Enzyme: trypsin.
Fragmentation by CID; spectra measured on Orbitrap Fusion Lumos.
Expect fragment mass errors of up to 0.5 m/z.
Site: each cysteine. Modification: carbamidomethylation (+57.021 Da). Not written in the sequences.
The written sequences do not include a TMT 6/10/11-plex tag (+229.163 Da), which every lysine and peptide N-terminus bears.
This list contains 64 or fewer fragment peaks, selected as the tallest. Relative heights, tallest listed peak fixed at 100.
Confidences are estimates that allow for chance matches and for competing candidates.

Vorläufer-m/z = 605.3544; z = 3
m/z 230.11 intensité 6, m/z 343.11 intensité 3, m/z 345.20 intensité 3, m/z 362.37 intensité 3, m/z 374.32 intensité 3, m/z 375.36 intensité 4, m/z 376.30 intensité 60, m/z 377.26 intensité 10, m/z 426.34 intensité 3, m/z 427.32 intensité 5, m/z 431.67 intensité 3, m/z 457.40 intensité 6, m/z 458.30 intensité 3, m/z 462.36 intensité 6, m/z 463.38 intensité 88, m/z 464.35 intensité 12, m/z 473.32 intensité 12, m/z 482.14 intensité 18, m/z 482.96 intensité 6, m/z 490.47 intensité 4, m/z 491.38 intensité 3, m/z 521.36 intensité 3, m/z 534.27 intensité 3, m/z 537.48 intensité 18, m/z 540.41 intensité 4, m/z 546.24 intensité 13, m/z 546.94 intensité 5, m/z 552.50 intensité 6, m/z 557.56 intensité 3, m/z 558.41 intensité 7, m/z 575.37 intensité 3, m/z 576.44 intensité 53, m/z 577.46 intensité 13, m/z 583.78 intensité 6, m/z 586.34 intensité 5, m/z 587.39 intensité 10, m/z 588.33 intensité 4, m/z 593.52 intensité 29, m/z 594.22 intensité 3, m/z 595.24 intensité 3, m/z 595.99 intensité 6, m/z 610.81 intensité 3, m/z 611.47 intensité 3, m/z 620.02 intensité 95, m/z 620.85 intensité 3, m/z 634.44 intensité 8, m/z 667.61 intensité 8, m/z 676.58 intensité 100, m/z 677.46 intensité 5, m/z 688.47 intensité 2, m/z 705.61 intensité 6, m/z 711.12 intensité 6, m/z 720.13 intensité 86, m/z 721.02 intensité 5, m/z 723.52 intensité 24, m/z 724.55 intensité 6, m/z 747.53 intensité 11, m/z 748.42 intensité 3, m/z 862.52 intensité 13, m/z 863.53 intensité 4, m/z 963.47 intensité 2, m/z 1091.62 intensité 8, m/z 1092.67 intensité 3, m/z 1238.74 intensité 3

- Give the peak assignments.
  362.37  y4++
374.32  b2+
376.30  y1+
377.26  y1+ isotope
426.34  y5++
463.38  y2+
464.35  y2+ isotope
473.32  b7-H2O++
482.14  b7++
521.36  b3+
534.27  y7++
537.48  b8-H2O++
546.24  b8++
558.41  y3-H2O+
576.44  y3+
577.46  y3+ isotope
620.02  b9++
634.44  b4+
676.58  b10++
720.13  b11++
723.52  y4+
724.55  y4+ isotope
747.53  b5+
748.42  b5+ isotope
862.52  b6+
863.53  b6+ isotope
1091.62  b8+
1092.67  b8+ isotope
1238.74  b9+

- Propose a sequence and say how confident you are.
  GSFLLDTQFLSK
Certainty: almost certain

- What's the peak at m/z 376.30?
  The ion y1+ gives the peak at m/z 376.30; it corresponds to the last residue (K), charge 1+.